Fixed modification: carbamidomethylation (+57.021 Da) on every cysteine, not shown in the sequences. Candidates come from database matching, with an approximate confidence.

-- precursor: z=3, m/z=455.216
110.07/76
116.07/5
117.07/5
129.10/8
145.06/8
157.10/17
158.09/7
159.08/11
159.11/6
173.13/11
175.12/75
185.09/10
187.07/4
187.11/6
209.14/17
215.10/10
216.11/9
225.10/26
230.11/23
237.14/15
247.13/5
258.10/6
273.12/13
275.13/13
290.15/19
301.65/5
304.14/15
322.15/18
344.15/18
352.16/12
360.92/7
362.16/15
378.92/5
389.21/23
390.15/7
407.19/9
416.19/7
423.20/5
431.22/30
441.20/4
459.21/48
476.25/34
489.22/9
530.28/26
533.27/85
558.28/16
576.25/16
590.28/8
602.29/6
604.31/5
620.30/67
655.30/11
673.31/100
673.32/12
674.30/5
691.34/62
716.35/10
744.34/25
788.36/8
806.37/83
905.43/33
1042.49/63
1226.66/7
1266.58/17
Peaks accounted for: 175.12 [y(1) +R] | 290.15 [y(2) +D] | 389.21 [y(3) +V] | 476.25 [y(4) +S] | 533.27 [y(5) +G] | 620.30 [y(6) +S] | 691.34 [y(7) +A] | 806.37 [y(8) +D] | 905.43 [y(9) +V] | 1042.49 [y(10) +H] | 590.28 [y(11)^2 +H] | 1266.58 [y(12) +S] | 185.09 [b(2) +PS] | 322.15 [b(3) +H] | 459.21 [b(4) +H] | 230.11 [b(4)^2] | 558.28 [b(5) +V] | 673.31 [b(6) +D] | 744.34 [b(7) +A] | 416.19 [b(8)^2 +S] | 158.09 [y(1)-NH3] | 273.12 [y(2)-NH3] | 602.29 [y(6)-H2O] | 301.65 [y(6)-H2O^2] | 788.36 [y(8)-H2O] | 304.14 [b(3)-H2O] | 441.20 [b(4)-H2O] | 655.30 [b(6)-H2O] | 407.19 [b(8)-H2O^2] | 157.10 [a(2)] | 431.22 [a(4)] | 530.28 [a(5)] | 716.35 [a(7)] | 117.07 [internal SG-CO] | 145.06 [internal SG] | 159.08 [internal AS] | 159.11 [internal SV-CO] | 187.07 [internal DA] | 187.11 [internal SV] | 209.14 [internal HV-CO] | 215.10 [internal VD] | 225.10 [internal SH] | 237.14 [internal HV] | 247.13 [internal HH-CO] | 275.13 [internal HH] | 344.15 [internal SHH-H2O] | 352.16 [internal HVD] | 362.16 [internal SHH] | 423.20 [internal HVDA] | 489.22 [internal HHVD] | 110.07 [Imm-H]
Sequence: PSHHVDASGSVDR (firm)
Modifications: none
Calculated monoisotopic mass: 1362.6276 Da
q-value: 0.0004
Organism: Sordaria macrospora
Observed mass: 1362.626 Da

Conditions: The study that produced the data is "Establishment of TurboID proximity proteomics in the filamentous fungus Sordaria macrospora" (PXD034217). Sample from Sordaria macrospora. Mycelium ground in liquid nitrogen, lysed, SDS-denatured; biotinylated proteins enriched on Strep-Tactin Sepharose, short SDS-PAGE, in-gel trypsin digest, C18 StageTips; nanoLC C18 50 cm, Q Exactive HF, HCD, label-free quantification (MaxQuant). Conditions of this sample: material: mycelium; medium: Sordaria Westergaard's medium with 50 nM biotin and 40 mg/L arginine; time: 4 days growth; treatment: biotin boost 10 µM, 30 min; extract: biotin affinity purification (Strep-Tactin). The sample was digested using trypsin. Acquisition was done on Q Exactive HF. Fragments with a clear isotope pattern were recalculated as singly charged ions.